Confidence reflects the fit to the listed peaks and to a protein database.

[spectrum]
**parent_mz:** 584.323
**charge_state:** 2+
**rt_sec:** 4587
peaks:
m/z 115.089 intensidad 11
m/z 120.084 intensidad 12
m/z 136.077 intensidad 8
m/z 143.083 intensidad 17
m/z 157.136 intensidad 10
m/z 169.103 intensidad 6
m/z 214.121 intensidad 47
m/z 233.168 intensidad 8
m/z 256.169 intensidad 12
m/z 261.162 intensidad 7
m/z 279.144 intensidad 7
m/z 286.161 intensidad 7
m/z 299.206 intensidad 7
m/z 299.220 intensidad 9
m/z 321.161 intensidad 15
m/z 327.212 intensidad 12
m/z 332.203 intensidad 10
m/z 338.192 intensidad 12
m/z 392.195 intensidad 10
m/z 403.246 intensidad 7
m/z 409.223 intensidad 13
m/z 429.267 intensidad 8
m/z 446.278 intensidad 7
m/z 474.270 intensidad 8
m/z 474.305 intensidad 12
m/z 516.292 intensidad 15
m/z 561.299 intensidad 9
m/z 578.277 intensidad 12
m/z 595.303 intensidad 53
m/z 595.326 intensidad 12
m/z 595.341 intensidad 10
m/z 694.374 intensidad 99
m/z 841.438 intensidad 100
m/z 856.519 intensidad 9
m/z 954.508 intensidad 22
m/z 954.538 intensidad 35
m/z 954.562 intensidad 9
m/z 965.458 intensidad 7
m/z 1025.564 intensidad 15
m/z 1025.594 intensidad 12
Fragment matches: 115.089 [a2]; 120.084 [imm(F)]; 136.077 [imm(Y)]; 143.083 [b2]; 214.121 [b3]; 233.168 [LF-CO internal]; 256.169 [AAL internal]; 261.162 [LF internal]; 321.161 [y2-NH3]; 392.195 [y3-NH3]; 409.223 [y3]; 446.278 [a5]; 474.270 [b5]; 578.277 [y4-NH3]; 595.303 [y4]; 694.374 [y5]; 841.438 [y6]; 954.508 [y7]; 1025.564 [y8]
Putative peptide: AAALFVWAYR
Certainty: high, 99%
Competing matches: none
Modified residues: none
Molecular formula: C58H82N14O12
Monoisotopic mass: 1166.6237 Da
Share of listed intensity explained: 68%
Bonds covered: 6 of 9
From protein: Uncharacterized protein (CHLRE_11g476351v5, A0A2K3CVJ8)
Location: 283-292
Measured neutral mass: 1166.631 Da
Order taken from the database: A8-R10

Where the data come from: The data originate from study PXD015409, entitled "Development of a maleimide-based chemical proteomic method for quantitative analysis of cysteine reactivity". Material from Chlamydomonas reinhardtii was analysed. Sample conditions: strain: CC-2895 6145c mt-; genotype: wild type; material: cells; medium: Tris-acetate-phosphate (TAP); time: mid-log phase; treatment: N-propargylmaleimide labelling. The enzyme used for digestion was trypsin. Acquisition instrument: TripleTOF 5600.